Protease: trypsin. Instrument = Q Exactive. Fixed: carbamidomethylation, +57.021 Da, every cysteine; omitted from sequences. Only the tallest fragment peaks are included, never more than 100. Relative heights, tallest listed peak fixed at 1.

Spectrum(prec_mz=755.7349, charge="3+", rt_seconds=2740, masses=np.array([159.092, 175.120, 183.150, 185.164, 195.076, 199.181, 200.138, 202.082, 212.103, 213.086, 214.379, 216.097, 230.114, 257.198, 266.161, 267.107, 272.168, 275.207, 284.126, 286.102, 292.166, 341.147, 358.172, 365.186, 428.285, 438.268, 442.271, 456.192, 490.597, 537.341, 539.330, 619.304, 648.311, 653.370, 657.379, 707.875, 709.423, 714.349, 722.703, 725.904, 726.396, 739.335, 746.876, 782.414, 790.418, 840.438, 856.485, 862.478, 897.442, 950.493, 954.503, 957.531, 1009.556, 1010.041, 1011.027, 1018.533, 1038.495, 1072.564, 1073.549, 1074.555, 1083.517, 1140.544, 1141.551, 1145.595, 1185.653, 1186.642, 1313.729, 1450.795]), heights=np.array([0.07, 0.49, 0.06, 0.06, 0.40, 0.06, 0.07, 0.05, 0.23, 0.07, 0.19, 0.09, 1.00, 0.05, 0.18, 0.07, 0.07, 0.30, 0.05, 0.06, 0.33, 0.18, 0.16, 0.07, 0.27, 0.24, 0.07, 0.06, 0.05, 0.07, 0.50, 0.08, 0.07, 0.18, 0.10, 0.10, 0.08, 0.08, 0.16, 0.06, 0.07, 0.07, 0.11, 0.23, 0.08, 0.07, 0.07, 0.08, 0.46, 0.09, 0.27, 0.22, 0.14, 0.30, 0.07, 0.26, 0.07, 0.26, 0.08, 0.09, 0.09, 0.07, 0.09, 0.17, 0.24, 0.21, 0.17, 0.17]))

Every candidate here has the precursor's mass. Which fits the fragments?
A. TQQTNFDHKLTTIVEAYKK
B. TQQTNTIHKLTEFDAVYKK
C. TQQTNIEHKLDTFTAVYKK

Choose C, TQQTNIEHKLDTFTAVYKK. Matches (b and y ions) = 6 for A, 7 for B and 17 for C.

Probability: 0.99
Explained peaks:
- b2-H2O, 212.103
- b2-NH3, 213.086
- int. TN, 216.097
- b2, 230.114
- y2-H2O, 257.198
- int. HK, 266.161
- int. EH, 267.107
- y2, 275.207
- int. YK, 292.166
- b3-NH3, 341.147
- b3, 358.172
- y3, 438.268
- y4, 537.341
- y11 2+, 657.379
- y6, 709.423
- y12 2+, 725.904
- y13 2+, 790.418
- y7, 856.485
- y16 2+, 954.503
- y8, 957.531
- y17-H2O 2+, 1009.556
- y17-NH3 2+, 1010.041
- y17 2+, 1018.533
- y9, 1072.564
- y18-H2O 2+, 1073.549
- y10, 1185.653
- y11, 1313.729
- y12, 1450.795